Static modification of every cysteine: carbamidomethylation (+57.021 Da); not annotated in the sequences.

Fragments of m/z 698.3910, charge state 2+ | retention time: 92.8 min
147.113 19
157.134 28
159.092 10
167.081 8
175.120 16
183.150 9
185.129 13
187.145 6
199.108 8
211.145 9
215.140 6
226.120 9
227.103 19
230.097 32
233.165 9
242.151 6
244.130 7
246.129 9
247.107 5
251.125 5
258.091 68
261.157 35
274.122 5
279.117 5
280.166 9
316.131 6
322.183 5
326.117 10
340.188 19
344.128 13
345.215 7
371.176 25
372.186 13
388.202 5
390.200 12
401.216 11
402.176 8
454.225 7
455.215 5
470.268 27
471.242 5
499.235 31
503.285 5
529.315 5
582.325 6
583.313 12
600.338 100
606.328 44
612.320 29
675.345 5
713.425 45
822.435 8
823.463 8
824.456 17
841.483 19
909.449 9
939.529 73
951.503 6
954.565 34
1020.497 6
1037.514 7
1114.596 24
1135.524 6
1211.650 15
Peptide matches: {"LAPCLQLPLENK": "99%"}
Modifications: only the fixed ones | Mass error: +5.9 ppm | Share of listed intensity explained: 67% | Bonds covered: 10 of 11 | Order taken from the database: L1-A2
What each peak is: 147.113 (y(1)); 261.157 (y(2)); 390.200 (y(3)); 503.285 (y(4)); 600.338 (y(5)); 713.425 (y(6)); 841.483 (y(7)); 954.565 (y(8)); 1114.596 (y(9)); 1211.650 (y(10)); 606.328 (y(10)^2); 185.129 (b(2)); 244.130 (y(2)-17); 372.186 (y(3)-18); 582.325 (y(5)-18); 583.313 (y(5)-17); 823.463 (y(7)-18); 824.456 (y(7)-17); 157.134 (a(2)); 183.150 (int. LP-28); 211.145 (int. LP); 230.097 (int. PC-28); 242.151 (int. LQ); 246.129 (int. CL-28); 258.091 (int. PC); 274.122 (int. CL); 340.188 (int. PLE); 371.176 (int. PCL); 499.235 (int. PCLQ); 612.320 (int. PCLQL)

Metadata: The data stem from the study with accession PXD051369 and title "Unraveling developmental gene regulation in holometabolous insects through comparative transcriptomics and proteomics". Derived from Bombyx mori. Sample conditions: material: whole animal; time: pupa, day 3 post-pupation; stage: pupa. Protease used: trypsin. Fragmentation: HCD; instrument: Orbitrap Exploris 480.